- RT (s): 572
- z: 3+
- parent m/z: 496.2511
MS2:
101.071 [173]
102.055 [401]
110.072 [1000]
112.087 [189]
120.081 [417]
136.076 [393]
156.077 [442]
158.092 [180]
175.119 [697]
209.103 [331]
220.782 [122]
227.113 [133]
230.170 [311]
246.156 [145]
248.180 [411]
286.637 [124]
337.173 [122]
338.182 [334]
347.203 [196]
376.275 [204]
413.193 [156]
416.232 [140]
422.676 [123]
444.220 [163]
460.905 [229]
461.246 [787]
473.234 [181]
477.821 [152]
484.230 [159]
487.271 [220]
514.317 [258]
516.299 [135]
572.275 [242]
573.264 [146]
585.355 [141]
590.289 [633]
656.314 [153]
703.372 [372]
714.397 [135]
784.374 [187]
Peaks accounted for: 175.12 -> y1 +R | 246.16 -> y2 +A | 347.20 -> y3 +T | 461.25 -> y4 +N | 590.29 -> y5 +E | 703.37 -> y6 +L | 413.19 -> b3 +FQH | 484.23 -> b4 +A | 656.31 -> b6 +TA | 784.37 -> b7 +Q | 158.09 -> y1-NH3 | 444.22 -> y4-NH3 | 572.28 -> y5-H2O | 573.26 -> y5-NH3 | 209.10 -> int. HA | 101.07 -> imm Q | 102.06 -> imm E | 110.07 -> imm H | 112.09 -> imm R-NH3 | 120.08 -> imm F
Proposed peptide: FQHATAQLENTAR
Posterior probability: 0.99
PTMs: none | Formula: C63H99N21O21 | Monoisotopic mass: 1485.7324 Da | Explained intensity: 61% | Bonds covered: 9 of 12 | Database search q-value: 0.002 | Protein: Large ribosomal subunit protein uL29 (rpmC, A0A6P1ZGC1) | Residues: 30-42 | Measured neutral mass: 1485.731 Da | Order not fixed by the main ion series: F1-H3, T5-A6

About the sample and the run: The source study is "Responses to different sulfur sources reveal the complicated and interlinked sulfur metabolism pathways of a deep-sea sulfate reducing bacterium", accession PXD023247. Source organism: Oceanidesulfovibrio marinus. The sample: run type: fraction series; strain: CS1; material: cells. The protease used was trypsin. Run on Q Exactive Plus, fragmented with HCD.